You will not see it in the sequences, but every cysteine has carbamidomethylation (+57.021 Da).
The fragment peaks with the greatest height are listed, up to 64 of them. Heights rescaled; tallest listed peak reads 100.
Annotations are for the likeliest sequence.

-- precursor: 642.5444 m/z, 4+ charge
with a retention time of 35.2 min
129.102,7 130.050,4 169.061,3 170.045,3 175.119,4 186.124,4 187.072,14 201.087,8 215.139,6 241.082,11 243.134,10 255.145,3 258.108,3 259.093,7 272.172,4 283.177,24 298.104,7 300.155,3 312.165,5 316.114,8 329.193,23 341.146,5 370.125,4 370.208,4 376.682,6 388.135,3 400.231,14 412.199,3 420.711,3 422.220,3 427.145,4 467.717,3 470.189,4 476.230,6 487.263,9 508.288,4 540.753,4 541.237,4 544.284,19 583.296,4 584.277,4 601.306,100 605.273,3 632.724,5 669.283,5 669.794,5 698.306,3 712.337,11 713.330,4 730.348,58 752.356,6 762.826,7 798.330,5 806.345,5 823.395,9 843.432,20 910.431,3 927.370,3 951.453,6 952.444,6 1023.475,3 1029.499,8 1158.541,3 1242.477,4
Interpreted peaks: 175.12: y1, 272.17: y2, 329.19: y3, 400.23: y4, 487.26: y5, 544.28: y6, 601.31: y7, 730.35: y8, 843.43: y9, 422.22: y9^2, 1029.50: y11, 1158.54: y12, 201.09: b2, 823.40: b9, 412.20: b9^2, 952.44: b10, 1023.48: b11, 255.15: y2-NH3, 312.17: y3-NH3, 583.30: y7-H2O, 584.28: y7-NH3, 712.34: y8-H2O, 467.72: b10-H2O^2, 186.12: int(GK), 187.07: int(AD), 215.14: int(EL-CO), 241.08: int(EE-H2O), 243.13: int(EL), 258.11: int(QE), 259.09: int(EE), 283.18: int(PGK), 298.10: int(ADE-H2O), 300.16: int(GEL), 316.11: int(ADE), 341.15: int(PGAD), 370.13: int(EEE-H2O), 370.21: int(SPGK), 388.14: int(EEE), 470.19: int(PGADE), 508.29: int(PGKPGA)
Call: [Acetyl]-ASPGKPGADEAQEEEGELEGGSAGPR
Certainty: fairly high
Not ruled out: none found
PTMs: acetylation on the N-terminus
Error: +2.6 ppm
Intensity explained: 80%
Bond coverage: 15 of 25
From protein: EF-hand calcium-binding domain-containing protein 4A (CRACR2B, Q8N4Y2)
Residues: 2-27
Protein's organism: Homo sapiens
Residues whose order the peaks leave open: A1-S2, P3-D9, Q12-E14, G16-E17

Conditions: Sample organism: Homo sapiens. Peptides were produced with trypsin as the protease. Tandem mass spectra were obtained by HCD.